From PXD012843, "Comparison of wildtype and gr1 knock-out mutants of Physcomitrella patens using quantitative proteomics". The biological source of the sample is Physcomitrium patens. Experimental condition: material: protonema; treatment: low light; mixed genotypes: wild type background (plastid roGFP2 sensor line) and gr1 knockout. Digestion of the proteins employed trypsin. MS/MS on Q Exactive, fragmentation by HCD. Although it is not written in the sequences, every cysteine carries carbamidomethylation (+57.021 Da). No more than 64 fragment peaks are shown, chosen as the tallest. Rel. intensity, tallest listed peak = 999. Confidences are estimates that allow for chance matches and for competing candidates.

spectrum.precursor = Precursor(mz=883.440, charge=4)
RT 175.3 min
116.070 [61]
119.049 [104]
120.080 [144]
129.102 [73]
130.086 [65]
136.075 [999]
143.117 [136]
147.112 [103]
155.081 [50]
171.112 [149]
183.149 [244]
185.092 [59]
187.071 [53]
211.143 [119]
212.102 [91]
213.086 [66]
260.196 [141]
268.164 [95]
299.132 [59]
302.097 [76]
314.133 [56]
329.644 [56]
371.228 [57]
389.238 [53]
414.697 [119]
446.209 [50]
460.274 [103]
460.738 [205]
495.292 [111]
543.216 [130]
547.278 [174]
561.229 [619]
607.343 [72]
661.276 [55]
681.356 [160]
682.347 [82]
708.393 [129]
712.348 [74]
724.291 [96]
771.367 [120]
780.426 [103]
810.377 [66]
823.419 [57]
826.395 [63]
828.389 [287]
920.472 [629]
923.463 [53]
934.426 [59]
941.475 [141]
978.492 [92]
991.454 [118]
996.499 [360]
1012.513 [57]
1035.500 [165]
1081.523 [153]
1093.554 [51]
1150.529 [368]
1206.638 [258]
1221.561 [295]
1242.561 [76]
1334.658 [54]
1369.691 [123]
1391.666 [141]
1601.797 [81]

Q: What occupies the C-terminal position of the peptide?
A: K = lysine.

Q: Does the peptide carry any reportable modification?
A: No reportable modification.

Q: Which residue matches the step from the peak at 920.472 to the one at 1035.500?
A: Delta = 115.028; match: aspartate (D) (residue mass 115.027).

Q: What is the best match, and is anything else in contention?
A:
#1 VAGGPLGEVTDPIYPGGSFDPLGLADDPDTFAELK - very high, 99%

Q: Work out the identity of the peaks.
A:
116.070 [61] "none"
119.049 [104] "none"
120.080 [144] "imm F"
129.102 [73] "y(1)-H2O"
130.086 [65] "y(1)-NH3"
136.075 [999] "imm Y"
143.117 [136] "a(2)"
147.112 [103] "y(1)"
155.081 [50] "int GP"
171.112 [149] "b(2)"
183.149 [244] "int PL-CO"
185.092 [59] "int DP-CO"
187.071 [53] "int GE"
211.143 [119] "int PL"
212.102 [91] "int GGP"
213.086 [66] "int DP"
260.196 [141] "y(2)"
268.164 [95] "int GPL"
299.132 [59] "int PGGS"
302.097 [76] "int ADD"
314.133 [56] "int TDP"
329.644 [56] "none"
371.228 [57] "y(3)-H2O"
389.238 [53] "y(3)"
414.697 [119] "none"
446.209 [50] "none"
460.274 [103] "y(4)"
460.738 [205] "y(8)^2"
495.292 [111] "b(6)"
543.216 [130] "none"
547.278 [174] "none"
561.229 [619] "int PGGSFD"
607.343 [72] "y(5)"
661.276 [55] "none"
681.356 [160] "b(8)"
682.347 [82] "none"
708.393 [129] "y(6)"
712.348 [74] "none"
724.291 [96] "none"
771.367 [120] "none"
780.426 [103] "b(9)"
810.377 [66] "none"
823.419 [57] "y(7)"
826.395 [63] "none"
828.389 [287] "none"
920.472 [629] "y(8)"
923.463 [53] "none"
934.426 [59] "none"
941.475 [141] "none"
978.492 [92] "b(11)-H2O"
991.454 [118] "none"
996.499 [360] "b(11)"
1012.513 [57] "none"
1035.500 [165] "y(9)"
1081.523 [153] "y(21)^2"
1093.554 [51] "b(12)"
1150.529 [368] "y(10)"
1206.638 [258] "b(13)"
1221.561 [295] "y(11)"
1242.561 [76] "none"
1334.658 [54] "y(12)"
1369.691 [123] "b(14)"
1391.666 [141] "y(13)"
1601.797 [81] "y(15)"

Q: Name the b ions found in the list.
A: b2, b6, b8, b9, b11, b12, b13 and b14.

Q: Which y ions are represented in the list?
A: y1, y2, y3, y4, y5, y6, y7, y8, y9, y10, y11, y12, y13, y15 and y21.

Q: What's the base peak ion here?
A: The annotation at m/z 136.075 is imm Y, which stands for the immonium ion of tyrosine.